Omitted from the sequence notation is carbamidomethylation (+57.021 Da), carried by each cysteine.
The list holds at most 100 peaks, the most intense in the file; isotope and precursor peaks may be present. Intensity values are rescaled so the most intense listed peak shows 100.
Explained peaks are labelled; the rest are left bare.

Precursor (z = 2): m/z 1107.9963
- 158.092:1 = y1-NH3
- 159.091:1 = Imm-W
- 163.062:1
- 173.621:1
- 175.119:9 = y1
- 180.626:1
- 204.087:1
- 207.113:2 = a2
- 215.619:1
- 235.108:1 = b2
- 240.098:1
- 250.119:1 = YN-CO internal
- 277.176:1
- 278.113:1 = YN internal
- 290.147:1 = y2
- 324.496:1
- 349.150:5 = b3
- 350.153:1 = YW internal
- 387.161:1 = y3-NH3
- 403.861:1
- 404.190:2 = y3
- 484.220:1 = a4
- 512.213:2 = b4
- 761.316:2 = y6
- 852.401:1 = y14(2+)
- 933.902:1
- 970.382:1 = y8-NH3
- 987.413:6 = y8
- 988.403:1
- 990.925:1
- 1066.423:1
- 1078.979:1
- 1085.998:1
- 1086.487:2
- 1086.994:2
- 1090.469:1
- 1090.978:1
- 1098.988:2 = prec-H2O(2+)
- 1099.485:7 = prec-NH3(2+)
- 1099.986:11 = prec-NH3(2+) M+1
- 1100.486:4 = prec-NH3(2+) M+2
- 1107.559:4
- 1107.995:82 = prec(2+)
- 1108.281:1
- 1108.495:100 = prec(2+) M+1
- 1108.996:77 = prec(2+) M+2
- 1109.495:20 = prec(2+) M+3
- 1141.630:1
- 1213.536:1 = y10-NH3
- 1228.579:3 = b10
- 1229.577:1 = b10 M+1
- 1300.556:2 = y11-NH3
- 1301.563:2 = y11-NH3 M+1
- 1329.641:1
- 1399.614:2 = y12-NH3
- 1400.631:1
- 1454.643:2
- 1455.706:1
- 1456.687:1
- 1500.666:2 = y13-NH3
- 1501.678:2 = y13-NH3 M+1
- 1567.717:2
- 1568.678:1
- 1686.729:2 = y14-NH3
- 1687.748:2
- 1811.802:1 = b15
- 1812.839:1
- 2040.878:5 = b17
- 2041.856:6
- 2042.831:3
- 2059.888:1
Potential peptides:
1. AYNYWTVSSRPENNENDR [0.90]
Elemental formula: C94H135N29O34 | Monoisotopic mass: 2213.9726 Da | Share of listed intensity explained: 89%

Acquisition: The proteins were cleaved with trypsin. The technique used to fragment the peptides was HCD.